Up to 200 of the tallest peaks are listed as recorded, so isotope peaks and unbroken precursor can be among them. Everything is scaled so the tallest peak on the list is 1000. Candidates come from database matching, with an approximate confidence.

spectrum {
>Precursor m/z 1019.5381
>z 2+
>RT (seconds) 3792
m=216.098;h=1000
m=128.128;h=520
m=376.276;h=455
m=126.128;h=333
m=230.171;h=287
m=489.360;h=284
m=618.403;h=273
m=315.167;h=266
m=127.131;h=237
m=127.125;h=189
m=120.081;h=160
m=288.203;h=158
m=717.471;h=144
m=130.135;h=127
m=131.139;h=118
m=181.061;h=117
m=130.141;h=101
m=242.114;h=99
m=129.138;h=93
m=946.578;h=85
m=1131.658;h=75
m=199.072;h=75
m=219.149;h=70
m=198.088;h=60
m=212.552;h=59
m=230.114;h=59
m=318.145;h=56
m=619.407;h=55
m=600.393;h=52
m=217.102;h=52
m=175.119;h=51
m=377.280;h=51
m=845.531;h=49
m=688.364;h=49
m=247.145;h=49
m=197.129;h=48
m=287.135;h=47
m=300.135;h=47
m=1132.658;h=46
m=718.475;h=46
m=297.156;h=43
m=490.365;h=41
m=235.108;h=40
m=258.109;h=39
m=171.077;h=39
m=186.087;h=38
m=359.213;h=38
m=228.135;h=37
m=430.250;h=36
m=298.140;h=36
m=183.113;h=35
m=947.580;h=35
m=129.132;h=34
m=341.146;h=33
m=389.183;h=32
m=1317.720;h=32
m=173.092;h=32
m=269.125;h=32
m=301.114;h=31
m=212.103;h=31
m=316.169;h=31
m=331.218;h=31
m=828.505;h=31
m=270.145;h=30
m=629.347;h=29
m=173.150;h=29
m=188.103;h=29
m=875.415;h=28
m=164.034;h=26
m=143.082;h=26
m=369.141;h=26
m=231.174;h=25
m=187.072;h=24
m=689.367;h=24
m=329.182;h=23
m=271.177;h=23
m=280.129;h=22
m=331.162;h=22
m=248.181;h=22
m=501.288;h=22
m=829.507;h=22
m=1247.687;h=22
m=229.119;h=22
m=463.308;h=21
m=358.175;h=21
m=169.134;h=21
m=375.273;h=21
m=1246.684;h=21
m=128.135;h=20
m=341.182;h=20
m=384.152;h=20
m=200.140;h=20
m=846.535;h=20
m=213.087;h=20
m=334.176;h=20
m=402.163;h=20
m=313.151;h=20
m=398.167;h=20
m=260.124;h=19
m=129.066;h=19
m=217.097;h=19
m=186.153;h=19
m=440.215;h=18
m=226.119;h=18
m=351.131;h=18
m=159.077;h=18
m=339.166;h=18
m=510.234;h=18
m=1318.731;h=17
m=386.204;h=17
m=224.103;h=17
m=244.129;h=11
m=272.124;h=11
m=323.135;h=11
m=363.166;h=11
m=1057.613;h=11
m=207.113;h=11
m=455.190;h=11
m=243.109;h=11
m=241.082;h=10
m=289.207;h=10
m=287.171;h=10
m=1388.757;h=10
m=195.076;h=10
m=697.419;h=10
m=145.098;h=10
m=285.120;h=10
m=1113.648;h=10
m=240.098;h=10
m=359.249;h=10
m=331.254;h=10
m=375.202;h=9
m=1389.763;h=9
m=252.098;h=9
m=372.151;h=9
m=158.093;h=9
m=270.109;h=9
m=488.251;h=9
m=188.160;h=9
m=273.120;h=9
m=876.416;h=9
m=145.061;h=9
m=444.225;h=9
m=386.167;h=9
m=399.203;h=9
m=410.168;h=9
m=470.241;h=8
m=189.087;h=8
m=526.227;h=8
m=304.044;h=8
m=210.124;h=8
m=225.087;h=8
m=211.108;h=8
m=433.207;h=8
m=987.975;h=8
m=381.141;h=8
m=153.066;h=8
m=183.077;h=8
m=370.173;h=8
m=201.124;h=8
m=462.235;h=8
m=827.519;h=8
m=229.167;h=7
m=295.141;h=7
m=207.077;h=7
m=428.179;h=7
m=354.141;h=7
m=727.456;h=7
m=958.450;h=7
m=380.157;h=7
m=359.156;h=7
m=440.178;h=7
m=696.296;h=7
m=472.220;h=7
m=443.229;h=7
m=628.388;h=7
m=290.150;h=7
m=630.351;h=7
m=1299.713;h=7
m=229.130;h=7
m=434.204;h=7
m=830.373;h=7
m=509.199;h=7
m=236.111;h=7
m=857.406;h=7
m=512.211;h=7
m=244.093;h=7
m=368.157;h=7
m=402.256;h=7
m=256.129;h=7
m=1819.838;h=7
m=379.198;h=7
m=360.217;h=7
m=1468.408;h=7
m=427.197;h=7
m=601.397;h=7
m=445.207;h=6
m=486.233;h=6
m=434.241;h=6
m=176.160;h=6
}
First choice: SQVFSTAADGQTQVEIK(+229.16) - 99%
Modifications: a TMT 6/10/11-plex tag on K17
Chemical formula: C85[13C]4H145N22[15N]O31
Calculated mass: 2037.0581 Da
Mass error: +1.7 ppm
Explained intensity: 78%
Organism: Mus musculus
Neutral mass: 2037.062 Da
Order not fixed by the main ion series: S1-Q2, S5-T6, G10-Q11
Identified fragments:
y1: 376.276
y2: 489.360
y3: 618.403
y4: 717.471
y5: 845.531
y6: 946.578
y8: 1131.658
y9: 1246.684
y10: 1317.720
y11: 1388.757
b2: 216.098
b3: 315.167
b4: 462.235
y1-17: 359.249
y3-18: 600.393
y5-18: 827.519
y5-17: 828.505
y7-17: 1057.613
y8-18: 1113.648
y10-18: 1299.713
b2-18: 198.088
b2-17: 199.072
b3-18: 297.156
b3-17: 298.140
b4-18: 444.225
b4-17: 445.207
a2: 188.103
a3: 287.171
a4: 434.241
internal-AA: 143.082
internal-TA-28: 145.098
internal-GQ-28: 158.093
internal-AD-28: 159.077
internal-ST-18: 171.077
internal-TA: 173.092
internal-GQ: 186.087
internal-AD: 187.072
internal-ST: 189.087
internal-QV-28: 200.140
internal-VE-28: 201.124
internal-FS-28: 207.113
internal-VE-18: 211.108
internal-QT-18: 212.103
internal-FS-18: 217.097
internal-VF-28: 219.149
internal-TAA-18: 226.119
internal-QV: 228.135
internal-VE: 229.119
internal-QT: 230.114
internal-FS: 235.108
internal-STA-18: 242.114
internal-ADG: 244.093
internal-TAA: 244.129
internal-VF: 247.145
internal-AAD: 258.109
internal-STA: 260.124
internal-GQT-18: 269.125
internal-GQT: 287.135
internal-DGQ: 301.114
internal-VFS-18: 316.169
internal-TQV: 329.182
internal-STAA: 331.162
internal-VFS: 334.176
internal-QTQ: 358.175
internal-TAAD: 359.156
internal-ADGQ: 372.151
internal-QVF: 375.202
internal-DGQT: 402.163
imm(F): 120.081
intact tag: 230.171
tag reporter: 126.128
tag reporter: 127.125
tag reporter: 127.131
tag reporter: 128.128
tag reporter: 128.135
tag reporter: 129.132
tag reporter: 129.138
tag reporter: 130.135
tag reporter: 130.141
tag reporter: 131.139
b2+i: 217.102
intact tag+i: 231.174
internal-FS+i: 236.111
y1+i: 377.280
y2+i: 490.365
y3-18+i: 601.397
y3+i: 619.407
y4+i: 718.475
y5-17+i: 829.507
y5+i: 846.535
y6+i: 947.580
y8+i: 1132.658
y9+i: 1247.687
y10+i: 1318.731
y11+i: 1389.763

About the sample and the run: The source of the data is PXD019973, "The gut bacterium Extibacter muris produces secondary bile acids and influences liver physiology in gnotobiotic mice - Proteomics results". The sample was obtained from Mus musculus. The sample: material: liver. Digestion protease: trypsin. Instrument | Q Exactive HF.